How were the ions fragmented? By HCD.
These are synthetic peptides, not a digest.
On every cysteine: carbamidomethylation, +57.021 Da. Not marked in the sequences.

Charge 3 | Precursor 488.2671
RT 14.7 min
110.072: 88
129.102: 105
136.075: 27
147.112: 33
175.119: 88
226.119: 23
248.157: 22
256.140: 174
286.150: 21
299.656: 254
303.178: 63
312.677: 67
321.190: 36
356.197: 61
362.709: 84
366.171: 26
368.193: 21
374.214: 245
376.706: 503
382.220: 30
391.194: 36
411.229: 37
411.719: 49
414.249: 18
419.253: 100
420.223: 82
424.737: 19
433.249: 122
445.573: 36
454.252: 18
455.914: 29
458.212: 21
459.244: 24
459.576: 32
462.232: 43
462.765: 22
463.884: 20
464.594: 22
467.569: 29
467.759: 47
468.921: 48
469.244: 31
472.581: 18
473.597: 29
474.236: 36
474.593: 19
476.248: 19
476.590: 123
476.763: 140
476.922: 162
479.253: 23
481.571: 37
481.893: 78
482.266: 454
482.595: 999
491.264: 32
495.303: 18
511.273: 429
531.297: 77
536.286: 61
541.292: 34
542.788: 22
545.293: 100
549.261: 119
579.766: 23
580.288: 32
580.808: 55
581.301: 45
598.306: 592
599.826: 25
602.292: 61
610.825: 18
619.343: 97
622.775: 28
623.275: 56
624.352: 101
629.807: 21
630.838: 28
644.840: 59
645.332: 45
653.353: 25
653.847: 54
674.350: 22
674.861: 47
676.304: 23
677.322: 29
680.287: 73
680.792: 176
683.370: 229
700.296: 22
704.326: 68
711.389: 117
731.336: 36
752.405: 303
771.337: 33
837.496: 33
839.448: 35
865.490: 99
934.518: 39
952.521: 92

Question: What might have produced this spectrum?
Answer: PQRIEQISHAQR
Chance of being right: 99%

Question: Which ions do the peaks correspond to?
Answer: 110.07: imm H | 175.12: y(1) | 226.12: b(2) | 248.16: b(4)^2 | 256.14: y(4)^2 | 286.15: y(2)-NH3 | 299.66: y(5)^2 | 303.18: y(2) | 312.68: b(5)^2 | 356.20: y(6)^2 | 368.19: b(6)-NH3^2 | 374.21: y(3) | 376.71: b(6)^2 | 382.22: b(3) | 411.72: y(7)-NH3^2 | 420.22: y(7)^2 | 424.74: b(7)-NH3^2 | 433.25: b(7)^2 | 455.91: y(11)^3 | 467.76: b(8)-H2O^2 | 476.76: b(8)^2 | 482.27: prec-H2O^3 | 482.60: prec-NH3^3 | 495.30: b(4) | 511.27: y(4) | 536.29: b(9)-H2O^2 | 541.29: y(9)^2 | 545.29: b(9)^2 | 580.81: b(10)^2 | 598.31: y(5) | 610.83: y(10)-NH3^2 | 619.34: y(10)^2 | 624.35: b(5) | 644.84: b(11)^2 | 674.86: y(11)-NH3^2 | 683.37: y(11)^2 | 711.39: y(6) | 752.41: b(6) | 837.50: a(7) | 839.45: y(7) | 865.49: b(7) | 934.52: b(8)-H2O | 952.52: b(8)